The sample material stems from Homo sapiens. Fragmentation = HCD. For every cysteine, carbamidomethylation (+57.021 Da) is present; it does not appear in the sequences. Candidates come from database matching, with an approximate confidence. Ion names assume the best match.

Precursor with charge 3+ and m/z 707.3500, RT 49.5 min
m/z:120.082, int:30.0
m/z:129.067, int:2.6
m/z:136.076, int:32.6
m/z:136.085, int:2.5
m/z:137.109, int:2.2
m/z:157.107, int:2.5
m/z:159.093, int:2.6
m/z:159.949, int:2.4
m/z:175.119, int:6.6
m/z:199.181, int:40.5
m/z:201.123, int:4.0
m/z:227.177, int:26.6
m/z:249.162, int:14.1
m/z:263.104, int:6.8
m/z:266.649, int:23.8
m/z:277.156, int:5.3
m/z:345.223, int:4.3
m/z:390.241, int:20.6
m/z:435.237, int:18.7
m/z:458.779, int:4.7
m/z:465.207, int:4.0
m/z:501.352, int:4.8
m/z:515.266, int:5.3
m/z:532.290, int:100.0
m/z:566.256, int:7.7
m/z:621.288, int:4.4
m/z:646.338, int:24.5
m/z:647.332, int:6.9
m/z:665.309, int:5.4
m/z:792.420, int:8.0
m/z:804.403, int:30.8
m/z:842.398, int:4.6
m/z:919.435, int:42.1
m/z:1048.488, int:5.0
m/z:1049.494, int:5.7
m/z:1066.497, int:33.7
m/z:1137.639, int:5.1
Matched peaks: 175.119: y(1) +R, 435.237: y(3) +PY, 532.290: y(4) +P, 266.649: y(4)++, 646.338: y(5) +N, 804.403: y(7) +GT, 919.435: y(8) +D, 1066.497: y(9) +F, 227.177: b(2) +LI, 390.241: b(3) +Y, 792.420: b(7), 515.266: y(4)-NH3, 1048.488: y(9)-H2O, 199.181: a(2), 201.123: int IS, 249.162: int IY-CO, 263.104: int FD, 277.156: int IY, 120.082: immonium F, 136.076: immonium Y, 1049.494: y(9)-H2O M+1
Shortlist:
- LIYISSDYVFDGTNPPYR - firm, 99%
Mods: none
Chemical formula: C99H142N22O30
Calculated mass: 2119.0262 Da
Share of listed intensity explained: 88%
Backbone bonds with an ion: 10 of 17
Protein: Methionine adenosyltransferase 2 subunit beta (MAT2B, Q9NZL9)
Precursor neutral mass: 2119.028 Da
Order not fixed by the main ion series: I4-D7, Y8-V9, G12-T13, P16-Y17